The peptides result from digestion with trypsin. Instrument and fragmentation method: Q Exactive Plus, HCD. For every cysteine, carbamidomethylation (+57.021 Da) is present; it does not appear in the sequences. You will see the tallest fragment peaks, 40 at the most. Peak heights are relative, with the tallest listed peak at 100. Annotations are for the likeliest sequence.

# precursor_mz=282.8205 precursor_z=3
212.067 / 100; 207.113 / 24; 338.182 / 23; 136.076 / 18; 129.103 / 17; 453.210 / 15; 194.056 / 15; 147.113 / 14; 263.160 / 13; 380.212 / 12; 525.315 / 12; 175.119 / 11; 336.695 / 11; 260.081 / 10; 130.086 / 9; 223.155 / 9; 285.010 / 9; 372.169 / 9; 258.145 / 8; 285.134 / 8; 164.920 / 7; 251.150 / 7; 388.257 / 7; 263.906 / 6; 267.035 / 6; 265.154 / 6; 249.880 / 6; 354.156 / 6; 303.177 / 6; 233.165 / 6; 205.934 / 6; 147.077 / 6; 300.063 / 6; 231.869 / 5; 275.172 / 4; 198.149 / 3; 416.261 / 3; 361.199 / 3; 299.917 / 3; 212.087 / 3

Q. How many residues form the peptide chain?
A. The peptide is 7 residues long.

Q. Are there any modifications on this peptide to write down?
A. No modifications to list.

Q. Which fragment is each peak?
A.
m/z 147.113: y1 +K
m/z 275.172: y2 +Q
m/z 388.257: y3 +I
m/z 525.315: y4 +H
m/z 263.160: y4^2
m/z 336.695: y5^2 +F
m/z 380.212: y6^2 +S
m/z 129.103: y1-H2O
m/z 130.086: y1-NH3
m/z 258.145: y2-NH3
m/z 147.077: a2
m/z 354.156: int. SFH-H2O
m/z 372.169: int. SFH

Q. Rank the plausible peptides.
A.
#1 SSFHIQK | 99%

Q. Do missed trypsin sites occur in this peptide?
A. None present.

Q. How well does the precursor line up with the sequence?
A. The computed m/z is 282.8205; the error is therefore +0.1 ppm.

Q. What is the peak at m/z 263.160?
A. At m/z 263.160 the ion is y4^2, which denotes the last 4 residues (HIQK), charge 2+.